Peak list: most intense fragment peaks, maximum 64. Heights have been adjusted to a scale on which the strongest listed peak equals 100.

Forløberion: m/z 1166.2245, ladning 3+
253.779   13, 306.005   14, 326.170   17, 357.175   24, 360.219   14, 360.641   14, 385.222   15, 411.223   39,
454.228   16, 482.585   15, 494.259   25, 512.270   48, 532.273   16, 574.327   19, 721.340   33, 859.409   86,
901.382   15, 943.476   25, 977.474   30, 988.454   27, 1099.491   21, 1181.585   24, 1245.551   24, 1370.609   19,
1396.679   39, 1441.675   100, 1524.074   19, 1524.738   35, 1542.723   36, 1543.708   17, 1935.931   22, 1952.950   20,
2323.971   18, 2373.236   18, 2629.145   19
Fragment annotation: 532.273 (y4), 859.409 (y7 +PTE), 988.454 (y8 +E), 1245.551 (y10 +EQ), 1441.675 (y12 +PV), 721.340 (y12++), 1542.723 (y13 +T), 1952.950 (y17), 357.175 (b3 +ENL), 943.476 (b9), 1099.491 (y9-NH3), 1935.931 (y17-NH3), 1370.609 (b13-H2O), 326.170 (internal PVE), 411.223 (internal PALE), 454.228 (internal PVEQ), 512.270 (internal PALET)
Match: ENLLSSDAIC[Carbamidomethyl]DVAGVPALETPVEQEPTEEQQK
Certainty: very likely
Competing matches: none in contention
Monoisotopic mass: 3495.6563 Da; Precursor error: -1.3 ppm; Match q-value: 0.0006; Source protein: LRR binding FLII interacting protein 1 (LRRFIP1, A0A671VB21); Position in protein: 619-650; Precursor neutral mass: 3495.652 Da; Order not fixed by the main ion series: E1-L3, L4-I9, C10-V15, P16-E19, P21-V22, E23-Q24, P26-E28, E29-K32

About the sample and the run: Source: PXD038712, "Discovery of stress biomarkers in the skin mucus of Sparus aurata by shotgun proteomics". Sample: Sparus aurata. Experimental condition: material: skin mucus; treatment: hypoxia. Proteins were digested with trypsin. The experiment used Q Exactive as its mass spectrometer.